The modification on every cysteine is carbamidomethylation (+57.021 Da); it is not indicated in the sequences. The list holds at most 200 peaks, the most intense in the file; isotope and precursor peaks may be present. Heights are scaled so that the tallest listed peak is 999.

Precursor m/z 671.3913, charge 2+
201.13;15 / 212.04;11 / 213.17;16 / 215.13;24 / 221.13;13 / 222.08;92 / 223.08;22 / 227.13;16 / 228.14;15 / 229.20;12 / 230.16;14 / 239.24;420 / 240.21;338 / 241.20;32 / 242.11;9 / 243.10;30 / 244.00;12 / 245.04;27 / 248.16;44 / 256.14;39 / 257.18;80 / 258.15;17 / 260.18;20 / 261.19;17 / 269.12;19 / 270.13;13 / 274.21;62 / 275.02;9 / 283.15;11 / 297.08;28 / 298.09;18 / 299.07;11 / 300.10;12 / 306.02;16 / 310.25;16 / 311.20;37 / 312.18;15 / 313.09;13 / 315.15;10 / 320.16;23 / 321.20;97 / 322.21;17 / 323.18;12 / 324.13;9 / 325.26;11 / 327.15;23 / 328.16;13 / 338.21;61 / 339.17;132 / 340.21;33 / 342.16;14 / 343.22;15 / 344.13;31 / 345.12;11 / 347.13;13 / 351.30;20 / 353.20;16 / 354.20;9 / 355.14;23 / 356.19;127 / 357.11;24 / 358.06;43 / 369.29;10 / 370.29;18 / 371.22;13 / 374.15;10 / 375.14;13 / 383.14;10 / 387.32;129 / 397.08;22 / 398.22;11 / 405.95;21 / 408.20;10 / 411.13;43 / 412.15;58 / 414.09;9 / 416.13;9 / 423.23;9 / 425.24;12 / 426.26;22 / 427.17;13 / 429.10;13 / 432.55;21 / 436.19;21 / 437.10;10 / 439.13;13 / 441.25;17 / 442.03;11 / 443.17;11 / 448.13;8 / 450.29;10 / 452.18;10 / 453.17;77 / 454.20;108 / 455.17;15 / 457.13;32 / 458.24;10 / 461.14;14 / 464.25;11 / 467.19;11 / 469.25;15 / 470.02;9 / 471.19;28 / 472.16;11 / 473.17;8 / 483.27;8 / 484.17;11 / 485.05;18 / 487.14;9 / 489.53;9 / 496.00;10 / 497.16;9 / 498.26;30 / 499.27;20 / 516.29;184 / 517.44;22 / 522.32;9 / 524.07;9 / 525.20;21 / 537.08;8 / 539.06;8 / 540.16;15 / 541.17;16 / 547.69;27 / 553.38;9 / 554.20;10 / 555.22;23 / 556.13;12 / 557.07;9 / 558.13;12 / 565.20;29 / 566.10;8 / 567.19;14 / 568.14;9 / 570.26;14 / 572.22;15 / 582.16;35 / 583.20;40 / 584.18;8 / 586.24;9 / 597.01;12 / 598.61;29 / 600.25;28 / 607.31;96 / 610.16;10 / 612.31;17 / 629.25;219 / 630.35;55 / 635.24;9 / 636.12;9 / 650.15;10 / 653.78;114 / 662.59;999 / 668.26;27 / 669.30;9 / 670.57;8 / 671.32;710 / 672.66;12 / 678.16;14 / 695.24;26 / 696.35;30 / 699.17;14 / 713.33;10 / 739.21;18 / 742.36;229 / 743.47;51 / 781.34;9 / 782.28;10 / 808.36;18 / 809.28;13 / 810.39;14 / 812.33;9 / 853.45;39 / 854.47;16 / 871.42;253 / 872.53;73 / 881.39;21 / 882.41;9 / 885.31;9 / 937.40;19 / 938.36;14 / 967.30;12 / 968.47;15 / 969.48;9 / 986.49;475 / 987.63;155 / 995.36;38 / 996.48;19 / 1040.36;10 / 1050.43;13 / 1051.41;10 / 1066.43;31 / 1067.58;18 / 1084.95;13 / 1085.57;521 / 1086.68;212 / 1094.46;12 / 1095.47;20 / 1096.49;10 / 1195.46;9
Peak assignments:
p-18(2+) 662.59
y9 1085.57
y8 986.49
b2-18 239.24
y7 871.42
y6 742.36
y5 629.25
y9 13C 1086.68
y4 516.29
y8 13C 987.63
b3-17 339.17
y3 387.32
b3 356.19
b4-17 454.20
y10(2+) 607.31
b2 257.18
b4-18 453.17
y7 13C 872.53
y2 274.21
b3-18 338.21
y5 13C 630.35
y6 13C 743.47
b5-17 583.20
y7-18 853.45
y2-18 256.14
b5-18 582.16
y4-18 498.26
b6-17 696.35
b4 471.19
b5 600.25
b6-18 695.24
b3 13C 357.11
y4 13C 517.44
y7-18 13C 854.47
b4-17 13C 455.17
b4 13C 472.16
b5-17 13C 584.18
First choice: QKVDELIEIVR
Est. probability: 99%
Modified residues: none | Theoretical neutral mass: 1340.7664 Da | Bond coverage: 9 of 10 | Protein match: Aliphatic sulfonates import ATP-binding protein SsuB (ssuB, P97027) | Measured neutral mass: 1340.768 Da

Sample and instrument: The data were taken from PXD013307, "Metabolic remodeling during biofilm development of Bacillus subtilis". Sample: Bacillus subtilis subsp. subtilis NCIB 3610 = ATCC 6051 = DSM 10. Recorded for this sample: strain: NCIB 3610; material: pellicle biofilm cells; time: 28 h. Peptides were produced with trypsin as the protease. Frag. method: HCD. Fragments were measured at unit resolution, so match them within 0.5 m/z.